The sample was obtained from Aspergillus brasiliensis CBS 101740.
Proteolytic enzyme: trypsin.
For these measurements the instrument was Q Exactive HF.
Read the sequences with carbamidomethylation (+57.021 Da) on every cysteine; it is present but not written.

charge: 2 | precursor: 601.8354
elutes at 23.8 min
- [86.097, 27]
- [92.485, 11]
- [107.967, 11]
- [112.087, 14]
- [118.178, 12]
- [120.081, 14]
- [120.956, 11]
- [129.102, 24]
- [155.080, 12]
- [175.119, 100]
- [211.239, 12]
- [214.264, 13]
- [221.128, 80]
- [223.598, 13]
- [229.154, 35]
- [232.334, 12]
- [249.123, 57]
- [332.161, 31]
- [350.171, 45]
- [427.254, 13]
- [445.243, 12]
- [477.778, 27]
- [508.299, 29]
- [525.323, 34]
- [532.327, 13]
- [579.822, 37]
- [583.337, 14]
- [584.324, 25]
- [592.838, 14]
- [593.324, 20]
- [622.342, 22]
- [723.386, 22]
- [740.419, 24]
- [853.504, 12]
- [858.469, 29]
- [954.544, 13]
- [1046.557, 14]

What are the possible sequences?
TFTLTNPPRR 99%

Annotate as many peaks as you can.
175.119 is y1 +R | 525.323 is y4 +PPR | 740.419 is y6 +TN | 853.504 is y7 +L | 427.254 is y7(2+) | 954.544 is y8 +T | 477.778 is y8(2+) | 249.123 is b2 +TF | 350.171 is b3 +T | 508.299 is y4-NH3 | 622.342 is y5-NH3 | 723.386 is y6-NH3 | 332.161 is b3-H2O | 445.243 is b4-H2O | 221.128 is a2 | 593.324 is precursor-NH3(2+) | 86.097 is immonium L/I | 112.087 is immonium R-NH3 | 120.081 is immonium F

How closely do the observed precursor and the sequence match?
Theoretical m/z 601.8357; mass error -0.4 ppm.